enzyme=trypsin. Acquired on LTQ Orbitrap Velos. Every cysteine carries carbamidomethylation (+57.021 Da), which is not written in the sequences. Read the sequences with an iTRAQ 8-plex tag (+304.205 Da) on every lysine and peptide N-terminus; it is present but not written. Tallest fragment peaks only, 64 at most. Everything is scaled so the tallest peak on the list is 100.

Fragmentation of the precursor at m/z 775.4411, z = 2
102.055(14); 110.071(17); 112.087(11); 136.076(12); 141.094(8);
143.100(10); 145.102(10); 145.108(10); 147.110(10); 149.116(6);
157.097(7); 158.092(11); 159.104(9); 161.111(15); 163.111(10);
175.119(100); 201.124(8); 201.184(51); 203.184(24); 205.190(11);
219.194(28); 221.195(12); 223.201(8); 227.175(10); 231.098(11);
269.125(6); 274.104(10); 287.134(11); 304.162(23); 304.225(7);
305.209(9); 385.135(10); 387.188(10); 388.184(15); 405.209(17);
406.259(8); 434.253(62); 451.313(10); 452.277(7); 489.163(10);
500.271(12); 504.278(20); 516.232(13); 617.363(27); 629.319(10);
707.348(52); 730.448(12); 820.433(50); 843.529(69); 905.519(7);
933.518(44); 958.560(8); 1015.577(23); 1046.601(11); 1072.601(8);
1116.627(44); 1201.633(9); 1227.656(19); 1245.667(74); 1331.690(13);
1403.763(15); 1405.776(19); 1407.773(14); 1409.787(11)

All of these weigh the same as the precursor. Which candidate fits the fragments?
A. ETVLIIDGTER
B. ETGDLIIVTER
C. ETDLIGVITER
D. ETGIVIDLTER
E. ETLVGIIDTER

ETGDLIIVTER (B). Compare the matched b and y ions: 6 for A, 15 for B, 8 for C, 7 for D and 6 for E.

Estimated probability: 99%
Peak identities: 175.119 -> y(1) | 843.529 -> y(7) | 434.253 -> b(1) | 707.348 -> b(4) | 820.433 -> b(5) | 1116.627 -> y(10) | 933.518 -> b(6) | 617.363 -> y(5) | 1015.577 -> y(9) | 304.162 -> y(2) | 504.278 -> y(4) | 405.209 -> y(3) | 388.184 -> y(3)-NH3 | 102.055 -> E immonium | 730.448 -> y(6) | 231.098 -> TE internal | 112.087 -> R-NH3 immonium | 158.092 -> y(1)-NH3 | 1046.601 -> b(7) | 287.134 -> y(2)-NH3 | 387.188 -> TGDL internal | 274.104 -> TGD internal | 227.175 -> LI internal | 958.560 -> y(8) | 201.124 -> VT internal | 406.259 -> a(1) | 905.519 -> a(6)